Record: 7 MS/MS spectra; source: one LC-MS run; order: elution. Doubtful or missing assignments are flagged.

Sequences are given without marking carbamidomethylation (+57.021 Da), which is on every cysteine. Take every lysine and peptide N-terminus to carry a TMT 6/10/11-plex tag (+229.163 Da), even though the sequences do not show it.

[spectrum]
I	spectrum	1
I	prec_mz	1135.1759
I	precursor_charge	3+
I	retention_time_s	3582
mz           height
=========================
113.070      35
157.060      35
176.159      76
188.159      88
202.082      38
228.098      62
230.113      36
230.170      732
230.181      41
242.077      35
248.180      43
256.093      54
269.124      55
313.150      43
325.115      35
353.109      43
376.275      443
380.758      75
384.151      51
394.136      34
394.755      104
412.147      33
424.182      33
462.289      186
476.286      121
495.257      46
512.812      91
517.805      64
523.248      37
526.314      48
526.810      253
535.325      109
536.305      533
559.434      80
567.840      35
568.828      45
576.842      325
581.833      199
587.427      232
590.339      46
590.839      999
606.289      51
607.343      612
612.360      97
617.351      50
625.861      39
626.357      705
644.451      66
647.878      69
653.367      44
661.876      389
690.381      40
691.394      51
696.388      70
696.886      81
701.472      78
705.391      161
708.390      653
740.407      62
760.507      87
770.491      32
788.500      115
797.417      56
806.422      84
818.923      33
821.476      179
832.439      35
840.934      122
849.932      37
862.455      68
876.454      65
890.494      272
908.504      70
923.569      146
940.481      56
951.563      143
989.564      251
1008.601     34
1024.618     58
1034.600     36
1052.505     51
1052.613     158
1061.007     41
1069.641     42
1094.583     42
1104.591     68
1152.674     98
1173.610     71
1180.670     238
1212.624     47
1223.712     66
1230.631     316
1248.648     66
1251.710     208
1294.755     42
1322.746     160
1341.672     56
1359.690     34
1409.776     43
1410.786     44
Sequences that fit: {"KGGSYTQAASSDS[Phospho]AQGS[Phospho]DVS[Phospho]LTACK": "60%", "KGGSYTQAASS[Phospho]DSAQGS[Phospho]DVS[Phospho]LTACK": "35%"}
The doubt is over which residue is modified.
Protein's organism: Homo sapiens
Fragment annotation for the leading candidate: 202.08 (int. GGS) | 230.11 (int. TQ) | 230.17 (tag ion) | 376.28 (y1) | 394.76 (b4++) | 476.29 (b5++) | 517.81 (b6-H2O++) | 526.81 (b6++) | 536.31 (y2) | 559.43 (a1) | 581.83 (b7-H2O++) | 587.43 (b1) | 590.84 (b7++) | 607.34 (y3) | 617.35 (b8-H2O++) | 626.36 (b8++) | 644.45 (b2) | 653.37 (b9-NH3++) | 661.88 (b9++) | 690.38 (y4-H2O) | 696.39 (b10-H2O++) | 696.89 (b10-H2O++ iso1) | 701.47 (b3) | 705.39 (b10++) | 708.39 (y4) | 760.51 (a4) | 770.49 (b4-H2O) | 788.50 (b4) | 797.42 (b12-H2O++) | 806.42 (b12++) | 821.48 (y5) | 840.93 (b13-H3PO4++) | 876.45 (b14-H3PO4++) | 890.49 (y6-H3PO4) | 923.57 (a5) | 940.48 (b15-H3PO4++) | 951.56 (b5) | 989.56 (y7-H3PO4) | 1024.62 (a6) | 1034.60 (b6-H2O) | 1052.61 (b6) | 1104.59 (y8-H3PO4) | 1152.67 (a7) | 1180.67 (b7) | 1223.71 (a8) | 1251.71 (b8) | 1294.76 (a9) | 1322.75 (b9) | 1409.78 (b10) | 1410.79 (b10 iso1)

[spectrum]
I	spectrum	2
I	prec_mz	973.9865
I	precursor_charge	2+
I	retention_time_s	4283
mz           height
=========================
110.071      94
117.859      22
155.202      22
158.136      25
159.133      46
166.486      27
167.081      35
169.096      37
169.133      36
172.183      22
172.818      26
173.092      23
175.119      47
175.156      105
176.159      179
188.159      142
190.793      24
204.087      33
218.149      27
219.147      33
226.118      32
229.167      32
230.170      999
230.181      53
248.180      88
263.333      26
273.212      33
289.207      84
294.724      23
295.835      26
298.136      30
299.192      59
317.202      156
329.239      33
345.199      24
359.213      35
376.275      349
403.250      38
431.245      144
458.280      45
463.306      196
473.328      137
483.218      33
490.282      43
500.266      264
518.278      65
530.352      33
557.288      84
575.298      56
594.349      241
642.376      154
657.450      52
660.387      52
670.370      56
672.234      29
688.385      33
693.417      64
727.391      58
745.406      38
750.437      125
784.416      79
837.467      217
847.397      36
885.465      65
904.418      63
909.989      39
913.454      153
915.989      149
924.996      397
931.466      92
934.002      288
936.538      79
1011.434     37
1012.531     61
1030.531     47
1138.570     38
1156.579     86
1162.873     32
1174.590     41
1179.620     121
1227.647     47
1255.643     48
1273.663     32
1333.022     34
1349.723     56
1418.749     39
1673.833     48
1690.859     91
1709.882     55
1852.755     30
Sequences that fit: {"SNS[Phospho]GLGGEVSGVMSK": "99%"}
Calculated mass: 1945.9586 Da
Precursor error: -0.1 ppm
Bonds covered: 11 of 14
Protein's organism: Homo sapiens
Fragment annotation: 230.17 (tag ion) | 289.21 (a1) | 317.20 (b1) | 376.28 (y1) | 403.25 (a2) | 431.25 (b2) | 463.31 (y2) | 500.27 (b3-H3PO4) | 557.29 (b4-H3PO4) | 594.35 (y3) | 670.37 (b5-H3PO4) | 693.42 (y4) | 727.39 (b6-H3PO4) | 750.44 (y5) | 784.42 (b7-H3PO4) | 837.47 (y6) | 913.45 (b8-H3PO4) | 925.00 (precursor-H3PO4++) | 936.54 (y7) | 1011.43 (b8) | 1012.53 (b9-H3PO4) | 1156.58 (b11-H3PO4) | 1179.62 (y10) | 1255.64 (b12-H3PO4) | 1349.72 (y12) | 1418.75 (y13-H3PO4)

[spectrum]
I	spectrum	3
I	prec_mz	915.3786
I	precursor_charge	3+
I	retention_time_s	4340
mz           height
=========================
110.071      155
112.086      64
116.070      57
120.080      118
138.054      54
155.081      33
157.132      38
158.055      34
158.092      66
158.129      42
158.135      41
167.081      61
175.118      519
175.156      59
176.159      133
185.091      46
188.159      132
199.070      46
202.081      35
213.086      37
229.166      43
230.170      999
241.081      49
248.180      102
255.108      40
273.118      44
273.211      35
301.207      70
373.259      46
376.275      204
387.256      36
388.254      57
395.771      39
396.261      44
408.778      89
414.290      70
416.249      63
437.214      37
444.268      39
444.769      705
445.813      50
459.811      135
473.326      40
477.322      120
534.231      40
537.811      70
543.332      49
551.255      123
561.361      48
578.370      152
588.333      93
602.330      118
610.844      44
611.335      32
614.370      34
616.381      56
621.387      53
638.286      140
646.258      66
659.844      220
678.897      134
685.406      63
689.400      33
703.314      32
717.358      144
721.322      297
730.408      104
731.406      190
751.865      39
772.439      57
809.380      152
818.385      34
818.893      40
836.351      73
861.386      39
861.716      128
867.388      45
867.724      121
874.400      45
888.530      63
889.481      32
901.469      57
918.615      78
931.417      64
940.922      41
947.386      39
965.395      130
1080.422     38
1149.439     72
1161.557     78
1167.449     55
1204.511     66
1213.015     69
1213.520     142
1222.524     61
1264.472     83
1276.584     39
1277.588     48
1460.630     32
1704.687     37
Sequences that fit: {"WKDWEDDS[Phospho]DEDM[Oxidation]SNFDR": "99%"}
Calculated mass: 2743.1151 Da
Precursor error: -0.4 ppm
Bonds covered: 11 of 16
Protein's organism: Homo sapiens
Fragment annotation: 112.09 (immonium R-NH3) | 120.08 (immonium F) | 158.09 (y1-NH3) | 175.12 (y1) | 230.17 (tag ion) | 273.12 (y2-NH3) | 387.26 (b2++) | 388.25 (a1) | 416.25 (b1) | 437.21 (y3) | 444.77 (b3++) | 534.23 (y4-NH3) | 537.81 (b4++) | 551.26 (y4) | 602.33 (b5++) | 638.29 (y5) | 659.84 (b6++) | 717.36 (b7++) | 721.32 (y6-CH4SO) | 751.87 (b8-H3PO4++) | 809.38 (b9-H3PO4++) | 836.35 (y7-CH4SO) | 888.53 (b3) | 931.42 (b11-H3PO4++) | 965.40 (y8-CH4SO) | 1080.42 (y9-CH4SO)

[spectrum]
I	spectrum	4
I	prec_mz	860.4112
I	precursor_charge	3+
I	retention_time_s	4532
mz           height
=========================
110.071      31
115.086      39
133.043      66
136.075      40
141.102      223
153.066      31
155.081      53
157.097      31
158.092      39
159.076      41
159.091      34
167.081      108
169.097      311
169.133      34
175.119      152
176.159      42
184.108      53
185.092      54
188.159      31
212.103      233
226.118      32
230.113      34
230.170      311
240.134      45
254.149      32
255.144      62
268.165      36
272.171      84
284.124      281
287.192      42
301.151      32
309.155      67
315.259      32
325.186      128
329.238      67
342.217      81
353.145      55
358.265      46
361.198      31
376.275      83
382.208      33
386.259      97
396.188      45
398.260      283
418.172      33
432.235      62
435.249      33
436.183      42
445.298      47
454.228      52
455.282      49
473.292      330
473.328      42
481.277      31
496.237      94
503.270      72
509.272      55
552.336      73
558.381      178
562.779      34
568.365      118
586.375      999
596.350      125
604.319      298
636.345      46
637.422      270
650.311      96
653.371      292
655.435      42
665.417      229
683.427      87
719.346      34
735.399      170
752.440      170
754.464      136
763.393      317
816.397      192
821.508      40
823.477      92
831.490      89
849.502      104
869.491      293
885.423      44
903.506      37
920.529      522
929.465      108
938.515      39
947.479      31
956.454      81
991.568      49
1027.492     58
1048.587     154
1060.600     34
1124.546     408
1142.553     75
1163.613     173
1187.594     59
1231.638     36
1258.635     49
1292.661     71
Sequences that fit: {"GVSLPADCTGAVPAAS[Phospho]PDTAAWR": "99%"}
Calculated mass: 2578.2090 Da
Precursor error: +1.1 ppm
Bonds covered: 16 of 22
Protein's organism: Homo sapiens
Fragment annotation: 133.04 (immonium C(cam)) | 158.09 (y1-NH3) | 159.09 (immonium W) | 175.12 (y1) | 212.10 (int. TGA-H2O) | 230.11 (int. TGA) | 230.17 (tag ion) | 240.13 (int. PAA) | 268.17 (int. AVP) | 284.12 (int. PAD) | 287.19 (b1) | 325.19 (int. GAVP) | 358.27 (a2) | 361.20 (y2) | 386.26 (b2) | 432.24 (y3) | 445.30 (a3) | 455.28 (b3-H2O) | 473.29 (b3) | 503.27 (y4) | 558.38 (a4) | 562.78 (y11-H3PO4++) | 568.37 (b4-H2O) | 586.38 (b4) | 604.32 (y5) | 655.44 (a5) | 665.42 (b5-H2O) | 683.43 (b5) | 719.35 (y6) | 754.46 (b6) | 816.40 (y7) | 869.49 (b7) | 885.42 (y8-H3PO4) | 956.45 (y9-H3PO4) | 1027.49 (y10-H3PO4) | 1124.55 (y11-H3PO4) | 1187.59 (b10) | 1258.64 (b11)

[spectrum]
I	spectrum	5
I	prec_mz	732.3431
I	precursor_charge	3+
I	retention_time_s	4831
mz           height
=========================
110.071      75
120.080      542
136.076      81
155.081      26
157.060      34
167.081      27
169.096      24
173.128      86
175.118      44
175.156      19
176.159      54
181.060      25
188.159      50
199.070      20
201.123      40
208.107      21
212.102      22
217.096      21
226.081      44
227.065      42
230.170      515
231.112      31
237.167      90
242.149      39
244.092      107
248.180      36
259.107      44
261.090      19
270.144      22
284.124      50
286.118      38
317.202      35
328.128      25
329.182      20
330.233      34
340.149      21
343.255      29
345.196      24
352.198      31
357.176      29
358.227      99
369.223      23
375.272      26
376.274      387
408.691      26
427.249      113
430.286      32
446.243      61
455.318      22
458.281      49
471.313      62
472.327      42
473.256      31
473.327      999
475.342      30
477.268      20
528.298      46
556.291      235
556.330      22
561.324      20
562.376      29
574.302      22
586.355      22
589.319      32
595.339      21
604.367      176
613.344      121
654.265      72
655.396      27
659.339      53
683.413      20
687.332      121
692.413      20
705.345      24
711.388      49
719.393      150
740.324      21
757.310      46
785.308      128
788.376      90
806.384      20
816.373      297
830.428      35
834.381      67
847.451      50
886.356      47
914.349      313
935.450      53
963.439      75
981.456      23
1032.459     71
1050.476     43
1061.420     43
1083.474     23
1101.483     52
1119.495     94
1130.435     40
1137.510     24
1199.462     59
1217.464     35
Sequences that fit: {"QS[Phospho]EMEFSSLQDMPK": "99%"}
Calculated mass: 2194.0093 Da
Precursor error: -0.8 ppm
Bonds covered: 10 of 13
Protein's organism: Homo sapiens
Fragment annotation: 120.08 (immonium F) | 173.13 (int. SL-CO) | 201.12 (int. SL) | 230.17 (tag ion) | 237.17 (y2++) | 242.15 (int. LQ) | 244.09 (int. QD) | 261.09 (int. EM) | 329.18 (int. SLQ) | 330.23 (a1) | 357.18 (int. LQD) | 358.23 (b1) | 376.27 (y1) | 427.25 (b2-H3PO4) | 455.32 (y2-H2O) | 473.33 (y2) | 556.29 (b3-H3PO4) | 586.36 (y3-H2O) | 604.37 (y3) | 654.27 (b3) | 687.33 (b4-H3PO4) | 719.39 (y4) | 757.31 (a4) | 785.31 (b4) | 816.37 (b5-H3PO4) | 830.43 (y5-NH3) | 847.45 (y5) | 886.36 (a5) | 914.35 (b5) | 963.44 (b6-H3PO4) | 1050.48 (b7-H3PO4) | 1061.42 (b6) | 1130.44 (b7-H2O) | 1137.51 (b8-H3PO4) | 1217.46 (b8-H2O)

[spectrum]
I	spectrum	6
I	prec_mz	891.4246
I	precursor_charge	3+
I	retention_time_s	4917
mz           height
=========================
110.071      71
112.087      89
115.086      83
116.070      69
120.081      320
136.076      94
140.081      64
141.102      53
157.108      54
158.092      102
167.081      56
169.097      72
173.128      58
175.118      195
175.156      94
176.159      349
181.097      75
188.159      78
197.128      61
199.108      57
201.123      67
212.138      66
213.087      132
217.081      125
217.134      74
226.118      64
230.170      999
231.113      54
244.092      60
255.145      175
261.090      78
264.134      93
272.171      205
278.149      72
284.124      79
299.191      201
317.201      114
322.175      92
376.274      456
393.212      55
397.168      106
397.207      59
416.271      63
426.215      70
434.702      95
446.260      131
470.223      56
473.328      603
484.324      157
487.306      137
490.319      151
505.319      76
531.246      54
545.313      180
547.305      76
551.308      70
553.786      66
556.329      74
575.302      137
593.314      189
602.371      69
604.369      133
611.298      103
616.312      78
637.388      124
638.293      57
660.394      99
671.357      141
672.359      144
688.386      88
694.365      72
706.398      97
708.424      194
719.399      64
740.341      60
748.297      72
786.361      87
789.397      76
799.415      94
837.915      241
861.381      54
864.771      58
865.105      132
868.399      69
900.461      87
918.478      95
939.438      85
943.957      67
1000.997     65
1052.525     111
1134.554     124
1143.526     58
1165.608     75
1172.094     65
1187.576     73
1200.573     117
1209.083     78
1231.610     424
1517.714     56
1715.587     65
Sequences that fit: {"S[Phospho]FELPDASERPPTYCELVPR": "98%"}
Calculated mass: 2671.2556 Da
Precursor error: -1.4 ppm
Bonds covered: 9 of 19
Protein's organism: Homo sapiens
Fragment annotation: 112.09 (immonium R-NH3) | 120.08 (immonium F) | 136.08 (immonium Y) | 157.11 (y1-H2O) | 158.09 (y1-NH3) | 175.12 (y1) | 230.17 (tag ion) | 255.15 (y2-NH3) | 272.17 (y2) | 284.12 (int. PDA) | 397.17 (b1) | 397.21 (int. LPDA) | 446.26 (b2-H3PO4) | 484.32 (y4) | 575.30 (b3-H3PO4) | 616.31 (y10++) | 688.39 (b4-H3PO4) | 694.37 (y11++) | 748.30 (int. PPTYCE) | 786.36 (b4) | 837.92 (y14++) | 900.46 (b6-H3PO4) | 943.96 (y16++) | 1134.55 (y9) | 1187.58 (b9-H3PO4) | 1231.61 (y10)

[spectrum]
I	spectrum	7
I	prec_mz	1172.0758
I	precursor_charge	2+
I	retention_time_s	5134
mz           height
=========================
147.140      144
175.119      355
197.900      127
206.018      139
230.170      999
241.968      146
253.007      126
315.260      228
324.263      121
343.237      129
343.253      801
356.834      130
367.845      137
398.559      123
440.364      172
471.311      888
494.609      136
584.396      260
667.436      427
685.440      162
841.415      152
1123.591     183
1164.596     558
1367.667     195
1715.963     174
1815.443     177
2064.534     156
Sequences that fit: {"LQITPDS[Phospho]N[Deamidated]GEQFSSLIQR": "85%"}
Calculated mass: 2342.1358 Da
Precursor error: +0.5 ppm
Bonds covered: 6 of 17
Protein's organism: Homo sapiens
Fragment annotation: 175.12 (y1) | 230.17 (tag ion) | 315.26 (a1) | 343.25 (b1) | 471.31 (b2) | 584.40 (b3) | 667.44 (b4-H2O) | 685.44 (b4) | 1164.60 (y10)

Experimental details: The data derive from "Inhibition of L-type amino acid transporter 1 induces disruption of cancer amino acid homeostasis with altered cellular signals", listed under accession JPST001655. Source species: Homo sapiens. Sample details: material: biliary tract cancer cells; strain: KKU-213; time: 30 min; extract: Fe(III)-IMAC phosphopeptide enrichment. For digestion, trypsin was used. Measurements were performed with Q Exactive as the instrument.